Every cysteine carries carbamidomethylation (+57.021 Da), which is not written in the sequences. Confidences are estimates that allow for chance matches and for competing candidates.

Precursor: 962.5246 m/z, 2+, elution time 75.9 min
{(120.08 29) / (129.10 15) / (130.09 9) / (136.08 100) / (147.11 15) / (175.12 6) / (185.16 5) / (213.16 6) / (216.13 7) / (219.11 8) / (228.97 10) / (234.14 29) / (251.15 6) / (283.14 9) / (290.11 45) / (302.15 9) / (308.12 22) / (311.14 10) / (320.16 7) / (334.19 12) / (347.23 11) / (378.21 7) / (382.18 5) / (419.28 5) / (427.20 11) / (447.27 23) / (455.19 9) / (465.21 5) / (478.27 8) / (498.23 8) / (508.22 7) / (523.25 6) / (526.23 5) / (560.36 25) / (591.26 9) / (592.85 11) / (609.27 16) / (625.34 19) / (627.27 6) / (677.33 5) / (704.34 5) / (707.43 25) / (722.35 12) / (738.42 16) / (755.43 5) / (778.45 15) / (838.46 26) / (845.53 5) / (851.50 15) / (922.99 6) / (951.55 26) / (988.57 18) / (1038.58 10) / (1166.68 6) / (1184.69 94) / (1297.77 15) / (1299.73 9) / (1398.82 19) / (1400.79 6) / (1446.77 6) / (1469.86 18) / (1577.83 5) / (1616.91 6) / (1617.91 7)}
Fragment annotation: 147.11 = y1 +K | 234.14 = y2 +S | 347.23 = y3 +L | 478.27 = y4 +M | 625.34 = y5 +F | 738.42 = y6 +I | 851.50 = y7 +L | 988.57 = y8 +H | 1184.69 = y10 +PV | 592.85 = y10^2+ | 1297.77 = y11 +L | 1398.82 = y12 +T | 1469.86 = y13 +A | 1616.91 = y14 +F | 308.12 = b3 +GSY | 455.19 = b4 +F | 526.23 = b5 +A | 627.27 = b6 +T | 1299.73 = b12 | 1446.77 = b13 +F | 1577.83 = b14 +M | 129.10 = y1-H2O | 130.09 = y1-NH3 | 216.13 = y2-H2O | 1166.68 = y10-H2O | 290.11 = b3-H2O | 508.22 = b5-H2O | 609.27 = b6-H2O | 722.35 = b7-H2O | 427.20 = a4 | 498.23 = a5 | 219.11 = internal FA | 251.15 = internal HL | 283.14 = internal YF-CO | 302.15 = internal FAT-H2O | 311.14 = internal YF | 320.16 = internal FAT | 334.19 = internal PVH | 382.18 = internal YFA | 447.27 = internal LPVH | 560.36 = internal PVHLI | 707.43 = internal PVHLIF | 120.08 = Imm-F | 136.08 = Imm-Y | 1617.91 = y14 isotope
Candidates, best first:
#1 GSYFATLPVHLIFMLSK (confident)
PTMs: none
Formula: C93H142N20O22S
Precursor mass error: +0.9 ppm
Share of listed intensity explained: 82%
Precursor neutral mass: 1923.035 Da

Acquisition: Conditions of this sample: organism: Metallosphaera javensis and Candidatus Micrarchaeota ARM-1; material: whole cells; treatment: co-culture with symbiont ARM-1. Enzyme used for proteolysis: trypsin. Measured on Orbitrap Exploris 480 (HCD).